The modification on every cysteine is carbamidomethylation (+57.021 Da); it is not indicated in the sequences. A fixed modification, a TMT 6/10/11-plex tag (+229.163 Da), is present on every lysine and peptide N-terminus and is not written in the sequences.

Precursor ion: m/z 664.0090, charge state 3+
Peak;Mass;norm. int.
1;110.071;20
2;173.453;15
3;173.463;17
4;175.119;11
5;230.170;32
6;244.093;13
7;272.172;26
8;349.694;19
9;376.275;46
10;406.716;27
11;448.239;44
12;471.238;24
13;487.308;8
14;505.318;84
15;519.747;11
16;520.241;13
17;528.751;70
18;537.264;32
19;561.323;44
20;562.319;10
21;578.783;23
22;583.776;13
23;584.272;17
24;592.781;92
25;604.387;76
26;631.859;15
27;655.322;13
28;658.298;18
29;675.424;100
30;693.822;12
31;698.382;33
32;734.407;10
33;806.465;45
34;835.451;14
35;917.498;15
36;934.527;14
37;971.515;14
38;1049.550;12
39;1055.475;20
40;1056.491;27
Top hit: W[Dioxidation]LHNEDQMAVEK, fairly confident, 90%
Theoretical neutral mass: 1989.0032 Da
Precursor error: +1.0 ppm
Measured neutral mass: 1989.005 Da
Order taken from the database: none
Labelled peaks: y4 675.424, b7++ 592.781, y2 505.318, y3 604.387, b6++ 528.751, y1 376.275, y5 806.465, b2 561.323, b1 448.239, b3 698.382, intact tag 230.170, b4++ 406.716, b6 1056.491, b5++ 471.238, immonium H 110.071, b3++ 349.694, b8++ 658.298, b7-NH3++ 584.272, y6-NH3 917.498, y6 934.527, b6-NH3++ 520.241, b7-H2O++ 583.776, internal NE 244.093, y7 1049.550, b9++ 693.822, b6-H2O++ 519.747, y2-H2O 487.308

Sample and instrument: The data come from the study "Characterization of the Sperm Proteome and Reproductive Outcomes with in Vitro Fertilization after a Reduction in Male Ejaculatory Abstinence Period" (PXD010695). The material is from Homo sapiens. Proteins were digested with trypsin. Spectra from Orbitrap Fusion, fragmentation method HCD.